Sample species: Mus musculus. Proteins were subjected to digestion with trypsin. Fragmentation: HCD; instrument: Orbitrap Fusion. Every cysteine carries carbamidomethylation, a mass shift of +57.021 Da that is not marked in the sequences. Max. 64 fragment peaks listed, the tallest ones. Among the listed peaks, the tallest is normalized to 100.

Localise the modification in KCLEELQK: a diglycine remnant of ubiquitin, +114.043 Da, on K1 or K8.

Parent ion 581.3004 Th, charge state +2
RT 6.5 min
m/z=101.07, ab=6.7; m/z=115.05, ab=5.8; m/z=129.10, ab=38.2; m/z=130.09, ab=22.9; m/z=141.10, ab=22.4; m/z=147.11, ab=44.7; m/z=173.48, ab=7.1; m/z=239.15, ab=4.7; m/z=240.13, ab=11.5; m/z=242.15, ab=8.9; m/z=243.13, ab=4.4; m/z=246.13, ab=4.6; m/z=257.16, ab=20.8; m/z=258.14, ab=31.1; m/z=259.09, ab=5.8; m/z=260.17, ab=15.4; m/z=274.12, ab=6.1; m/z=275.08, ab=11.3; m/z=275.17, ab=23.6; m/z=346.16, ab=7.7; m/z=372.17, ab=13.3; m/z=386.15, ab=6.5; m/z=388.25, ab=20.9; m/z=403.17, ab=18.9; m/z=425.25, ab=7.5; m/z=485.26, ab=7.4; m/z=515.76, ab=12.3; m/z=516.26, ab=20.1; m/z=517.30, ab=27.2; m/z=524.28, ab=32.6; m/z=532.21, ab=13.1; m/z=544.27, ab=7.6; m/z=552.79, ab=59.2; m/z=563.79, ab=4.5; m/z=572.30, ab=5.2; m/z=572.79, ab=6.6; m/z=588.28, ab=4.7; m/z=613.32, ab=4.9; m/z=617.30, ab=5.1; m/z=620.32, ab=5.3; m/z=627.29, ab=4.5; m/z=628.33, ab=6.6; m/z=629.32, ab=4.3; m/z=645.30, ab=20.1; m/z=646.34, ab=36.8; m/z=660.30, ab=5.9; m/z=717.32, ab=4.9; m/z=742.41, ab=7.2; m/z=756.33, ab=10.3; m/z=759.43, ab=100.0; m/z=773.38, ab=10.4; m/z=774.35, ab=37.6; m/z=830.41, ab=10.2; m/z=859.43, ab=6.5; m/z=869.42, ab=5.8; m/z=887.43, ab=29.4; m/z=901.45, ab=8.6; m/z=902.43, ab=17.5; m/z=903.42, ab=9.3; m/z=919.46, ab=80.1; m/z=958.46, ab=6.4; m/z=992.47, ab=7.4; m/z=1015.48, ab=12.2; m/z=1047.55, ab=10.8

The site is K1, that is, K(+114.04)CLEELQK. Putting the modification on K1 matches y1 at 147.11, y6 at 759.43 and y7 at 919.46; putting it on K8 does not.

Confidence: secure, 99%
Peak assignments:
y1: 147.11
y2: 275.17
y3: 388.25
y4: 517.30
y5: 646.34
y6: 759.43
y7: 919.46
b2: 403.17
b3: 516.26
b4: 645.30
b5: 774.35
b6: 887.43
b7: 1015.48
y1-H2O: 129.10
y1-NH3: 130.09
y2-H2O: 257.16
y2-NH3: 258.14
y5-H2O: 628.33
y6-NH3: 742.41
y7-H2O: 901.45
y7-NH3: 902.43
b2-NH3: 386.15
b4-H2O: 627.29
b5-H2O: 756.33
b6-H2O: 869.42
a6: 859.43
precursor-H2O^2: 572.30
precursor-NH3^2: 572.79
int LQ: 242.15
int LE: 243.13
int CL-CO: 246.13
int EE: 259.09
int CL: 274.12
int LEE: 372.17
int LEEL: 485.26
int CLEE: 532.21
immonium Q: 101.07